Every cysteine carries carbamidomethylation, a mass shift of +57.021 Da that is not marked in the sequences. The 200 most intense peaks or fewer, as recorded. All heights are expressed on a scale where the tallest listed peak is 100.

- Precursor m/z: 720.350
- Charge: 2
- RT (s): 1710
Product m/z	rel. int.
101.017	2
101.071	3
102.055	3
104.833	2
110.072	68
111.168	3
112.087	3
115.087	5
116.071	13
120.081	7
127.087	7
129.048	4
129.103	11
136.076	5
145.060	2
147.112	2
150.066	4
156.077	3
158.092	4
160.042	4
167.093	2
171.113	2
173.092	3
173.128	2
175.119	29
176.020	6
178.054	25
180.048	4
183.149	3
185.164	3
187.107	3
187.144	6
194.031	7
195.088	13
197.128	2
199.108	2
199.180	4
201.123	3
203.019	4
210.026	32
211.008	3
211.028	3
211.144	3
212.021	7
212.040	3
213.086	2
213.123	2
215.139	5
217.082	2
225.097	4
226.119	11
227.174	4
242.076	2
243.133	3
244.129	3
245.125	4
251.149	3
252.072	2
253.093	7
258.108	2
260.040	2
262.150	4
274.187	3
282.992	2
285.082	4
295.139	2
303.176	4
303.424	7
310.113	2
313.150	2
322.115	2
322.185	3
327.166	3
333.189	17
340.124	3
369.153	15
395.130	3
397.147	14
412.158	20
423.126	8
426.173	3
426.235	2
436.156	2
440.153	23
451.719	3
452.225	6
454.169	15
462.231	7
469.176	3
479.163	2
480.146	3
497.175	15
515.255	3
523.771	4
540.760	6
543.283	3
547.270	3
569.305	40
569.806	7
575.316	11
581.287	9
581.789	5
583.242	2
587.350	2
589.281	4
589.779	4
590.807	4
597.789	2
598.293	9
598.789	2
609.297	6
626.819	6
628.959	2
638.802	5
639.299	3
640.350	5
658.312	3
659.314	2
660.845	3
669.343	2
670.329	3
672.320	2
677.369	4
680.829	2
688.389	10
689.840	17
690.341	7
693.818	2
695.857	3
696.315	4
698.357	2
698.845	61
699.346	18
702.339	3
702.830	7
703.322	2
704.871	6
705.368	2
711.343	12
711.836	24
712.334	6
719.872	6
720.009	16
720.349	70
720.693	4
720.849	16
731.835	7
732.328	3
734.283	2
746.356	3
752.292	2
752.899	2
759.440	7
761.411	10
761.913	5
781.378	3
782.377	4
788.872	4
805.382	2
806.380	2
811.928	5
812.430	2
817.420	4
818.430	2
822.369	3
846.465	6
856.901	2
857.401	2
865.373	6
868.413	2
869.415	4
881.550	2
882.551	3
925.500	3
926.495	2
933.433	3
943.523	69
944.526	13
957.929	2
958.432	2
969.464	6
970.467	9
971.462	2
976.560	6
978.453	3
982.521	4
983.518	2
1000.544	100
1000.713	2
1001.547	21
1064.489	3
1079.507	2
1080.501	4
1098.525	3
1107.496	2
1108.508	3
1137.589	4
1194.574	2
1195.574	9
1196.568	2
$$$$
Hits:
* [Carbamyl]-GSDHGPSAILEASR (0.85)
PTMs: carbamylation on the N-terminus; Molecular formula: C58H94N20O23; Theoretical neutral mass: 1438.6801 Da; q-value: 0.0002; From protein: Agmatinase (speB, A0A0S4KNX8); Organism: Candidatus Nitrospira; Measured neutral mass: 1438.685 Da; Stretches of unproven order: none
Matched peaks:
175.119 → y1
262.150 → y2
333.189 → y3
462.231 → y4
575.316 → y5
759.440 → y7
846.465 → y8
943.523 → y9
1000.544 → y10
569.305 → y11²⁺
626.819 → y12²⁺
670.329 → y13²⁺
440.153 → b4
497.175 → b5
752.292 → b8
865.373 → b9
589.779 → b12²⁺
158.092 → y1-NH3
245.125 → y2-NH3
285.082 → b3-H2O
479.163 → b5-H2O
734.283 → b8-H2O
412.158 → a4
711.343 → precursor-H2O²⁺
711.836 → precursor-NH3²⁺
720.349 → precursor²⁺
167.093 → internal HG-CO
195.088 → internal HG
199.180 → internal IL-CO
215.139 → internal LE-CO
225.097 → internal DH-CO
227.174 → internal IL
243.133 → internal LE
253.093 → internal DH
310.113 → internal DHG
313.150 → internal GPSA
322.115 → internal SDH-H2O
340.124 → internal SDH
397.147 → internal SDHG
102.055 → E immonium
110.072 → H immonium
112.087 → R-NH3 immonium
569.806 → y11²⁺ isotope
712.334 → precursor-NH3²⁺ isotope
720.849 → precursor²⁺ isotope
944.526 → y9 isotope
1001.547 → y10 isotope

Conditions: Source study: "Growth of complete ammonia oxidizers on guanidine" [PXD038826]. Sample: Candidatus Nitrospira inopinata. Peptides were produced with trypsin as the protease. Mass spectrometer: Q Exactive HF. Fragmentation method: HCD.